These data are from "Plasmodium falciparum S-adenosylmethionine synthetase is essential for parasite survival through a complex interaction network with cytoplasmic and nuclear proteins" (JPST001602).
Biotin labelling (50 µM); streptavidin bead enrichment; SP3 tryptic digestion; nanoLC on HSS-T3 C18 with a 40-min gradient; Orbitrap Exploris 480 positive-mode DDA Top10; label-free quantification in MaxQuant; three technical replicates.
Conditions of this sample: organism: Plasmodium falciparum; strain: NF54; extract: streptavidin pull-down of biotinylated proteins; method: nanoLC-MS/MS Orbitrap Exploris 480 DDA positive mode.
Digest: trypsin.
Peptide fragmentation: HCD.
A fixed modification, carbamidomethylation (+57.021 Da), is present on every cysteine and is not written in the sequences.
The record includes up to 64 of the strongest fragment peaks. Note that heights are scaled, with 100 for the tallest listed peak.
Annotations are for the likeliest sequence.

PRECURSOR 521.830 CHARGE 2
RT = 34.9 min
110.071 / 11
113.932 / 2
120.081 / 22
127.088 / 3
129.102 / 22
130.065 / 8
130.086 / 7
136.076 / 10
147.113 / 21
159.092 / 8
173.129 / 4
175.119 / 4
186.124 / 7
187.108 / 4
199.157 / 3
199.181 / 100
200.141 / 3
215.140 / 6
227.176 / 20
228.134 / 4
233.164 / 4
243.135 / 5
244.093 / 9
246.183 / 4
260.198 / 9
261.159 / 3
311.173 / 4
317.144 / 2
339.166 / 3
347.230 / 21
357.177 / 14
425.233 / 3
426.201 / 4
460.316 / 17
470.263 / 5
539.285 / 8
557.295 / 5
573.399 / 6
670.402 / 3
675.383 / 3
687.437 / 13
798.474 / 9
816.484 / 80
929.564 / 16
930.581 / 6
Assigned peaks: 129.10: y1-H2O, 130.09: y1-NH3, 147.11: y1, 199.18: a2, 200.14: internal NI-CO, 215.14: internal IE-CO, 227.18: b2, 228.13: internal NI, 243.14: internal IE, 244.09: internal EN, 260.20: y2, 339.17: internal IEN-H2O, 347.23: y3, 357.18: internal IEN, 460.32: y4, 470.26: b4, 573.40: y5, 687.44: y6, 798.47: y7-H2O, 816.48: y7, 929.56: y8
Suggested sequence: LIENILSLK (confidence 99%)
Calculated mass: 1041.6434 Da; Intensity explained: 74%; Cleavages seen: 8 of 8; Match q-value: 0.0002; Measured neutral mass: 1041.645 Da; Order not fixed by the main ion series: none